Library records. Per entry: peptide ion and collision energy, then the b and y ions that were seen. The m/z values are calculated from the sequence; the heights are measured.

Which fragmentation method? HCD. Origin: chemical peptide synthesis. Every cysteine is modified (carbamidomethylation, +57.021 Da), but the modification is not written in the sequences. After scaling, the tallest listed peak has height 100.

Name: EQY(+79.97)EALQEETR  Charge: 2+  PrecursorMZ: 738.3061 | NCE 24
- 175.12 | 8 (y1)
- 258.11 | 11 (b2)
- 276.17 | 18 (y2)
- 405.21 | 27 (y3)
- 501.14 | 6 (b3)
- 534.25 | 67 (y4)
- 609.76 | 8 (y9 2+)
- 630.18 | 3 (b4)
- 662.31 | 100 (y5)
- 673.78 | 6 (y10 2+)
- 701.22 | 6 (b5)
- 775.39 | 61 (y6)
- 814.30 | 6 (b6)
- 846.43 | 51 (y7)
- 942.36 | 3 (b7)
- 975.47 | 27 (y8)
- 1071.40 | 1 (b8)
- 1218.50 | 31 (y9)

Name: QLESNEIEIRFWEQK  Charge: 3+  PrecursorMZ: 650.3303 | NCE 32
- 147.11 | 45 (y1)
- 242.15 | 18 (b2)
- 275.17 | 29 (y2)
- 503.78 | 27 (y7 2+)
- 568.30 | 38 (y8 2+)
- 590.29 | 12 (y4)
- 624.84 | 47 (y9 2+)
- 680.35 | 9 (b11 2+)
- 689.36 | 29 (y10 2+)
- 737.36 | 12 (y5)
- 746.38 | 45 (y11 2+)
- 789.90 | 100 (y12 2+)
- 837.91 | 9 (b13 2+)
- 854.42 | 92 (y13 2+)
- 893.46 | 26 (y6)
- 901.94 | 9 (b14 2+)
- 910.96 | 12 (y14 2+)
- 1006.55 | 12 (y7)
- 1135.59 | 18 (y8)
- 1248.67 | 9 (y9)

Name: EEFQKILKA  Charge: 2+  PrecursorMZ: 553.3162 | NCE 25
- 218.15 | 100 (y2)
- 259.09 | 72 (b2)
- 331.23 | 36 (y3)
- 350.74 | 2 (y6 2+)
- 388.20 | 2 (b6 2+)
- 406.16 | 10 (b3)
- 424.27 | 75 (y7 2+)
- 444.32 | 23 (y4)
- 444.74 | 2 (b7 2+)
- 488.79 | 36 (y8 2+)
- 508.79 | 57 (b8 2+)
- 534.22 | 11 (b4)
- 572.41 | 37 (y5)
- 662.31 | 10 (b5)
- 700.47 | 27 (y6)
- 775.40 | 37 (b6)
- 847.54 | 69 (y7)
- 888.48 | 88 (b7)
- 976.58 | 3 (y8)